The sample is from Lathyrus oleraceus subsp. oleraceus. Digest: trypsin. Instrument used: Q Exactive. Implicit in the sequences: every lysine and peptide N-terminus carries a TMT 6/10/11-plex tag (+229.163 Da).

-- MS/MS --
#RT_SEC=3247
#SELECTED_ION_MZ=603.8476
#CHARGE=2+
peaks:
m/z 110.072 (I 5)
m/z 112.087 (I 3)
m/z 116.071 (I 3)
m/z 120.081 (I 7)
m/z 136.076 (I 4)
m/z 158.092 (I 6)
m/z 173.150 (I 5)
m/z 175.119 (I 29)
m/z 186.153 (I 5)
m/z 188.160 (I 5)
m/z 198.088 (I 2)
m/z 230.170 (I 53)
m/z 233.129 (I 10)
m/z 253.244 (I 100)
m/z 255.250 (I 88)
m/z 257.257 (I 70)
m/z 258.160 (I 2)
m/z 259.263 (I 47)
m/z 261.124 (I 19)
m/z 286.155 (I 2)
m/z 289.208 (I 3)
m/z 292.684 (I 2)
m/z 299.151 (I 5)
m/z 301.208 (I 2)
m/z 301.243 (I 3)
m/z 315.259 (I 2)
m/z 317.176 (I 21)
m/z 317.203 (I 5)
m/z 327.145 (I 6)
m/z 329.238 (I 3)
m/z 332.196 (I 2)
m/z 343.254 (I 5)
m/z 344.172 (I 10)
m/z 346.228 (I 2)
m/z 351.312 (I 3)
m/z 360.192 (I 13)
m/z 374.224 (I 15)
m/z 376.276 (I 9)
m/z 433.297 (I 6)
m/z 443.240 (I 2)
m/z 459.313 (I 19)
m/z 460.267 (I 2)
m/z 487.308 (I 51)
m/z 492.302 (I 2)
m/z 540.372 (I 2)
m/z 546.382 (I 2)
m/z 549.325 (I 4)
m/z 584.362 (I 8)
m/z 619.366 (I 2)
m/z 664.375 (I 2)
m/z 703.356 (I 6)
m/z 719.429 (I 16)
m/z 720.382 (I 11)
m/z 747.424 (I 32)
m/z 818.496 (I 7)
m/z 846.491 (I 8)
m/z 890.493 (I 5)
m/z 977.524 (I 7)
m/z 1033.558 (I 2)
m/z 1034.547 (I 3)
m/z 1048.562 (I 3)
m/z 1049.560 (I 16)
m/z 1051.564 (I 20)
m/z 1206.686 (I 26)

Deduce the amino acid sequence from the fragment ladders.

Precursor m/z = 603.8476, charge = 2+, neutral mass = 1205.681 Da.

The y ions, taken from the C-terminus, build up from water plus a proton (19.018):
y1 175.119: +156.101 = R
y3 460.267: +285.148 = maybe E + R, or V + W; order not shown
y5 720.382: +260.115 = maybe L/I + M(+15.99), or P + Y; order not shown
y7 890.493: +170.111 = maybe A + V, or G + L/I; order not shown
Gap from the last y ion to MH+: 316.19 = S with the terminal +229.16

The b series goes from the N-terminus, and its starting value is a proton (1.007):
b1 317.203: +316.196 = S with the terminal +229.16
b2 374.224: +57.021 = G
b3 487.308: +113.084 = L/I
b4 584.362: +97.054 = P
b5 747.424: +163.062 = Y
b6 846.491: +99.067 = V
From the end of the b ladder to the whole peptide (MH+, less water): 342.19 = maybe R + W; order not shown

From b 846.491, y 175.119 and the neutral mass: 186.09 = W

SGLPYVWR is the matched peptide, and its calculated mass is 1205.676 Da. The mass differences alone cannot distinguish L from I.

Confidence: secure, 99%
Fragment ions:
m/z 230.170: whole tag
m/z 487.308: b3
m/z 747.424: b5
m/z 175.119: y1
m/z 1206.686: p
m/z 459.313: a3
m/z 719.429: a5
m/z 374.224: b2
m/z 360.192: int PYV
m/z 720.382: y5
m/z 344.172: y2-NH3
m/z 846.491: b6
m/z 584.362: b4
m/z 818.496: a6
m/z 158.092: y1-NH3
m/z 703.356: y5-NH3
m/z 317.203: b1
m/z 890.493: y7
m/z 136.076: imm(Y)
m/z 112.087: imm(R-NH3)
m/z 289.208: a1
m/z 443.240: y3-NH3
m/z 460.267: y3
m/z 346.228: a2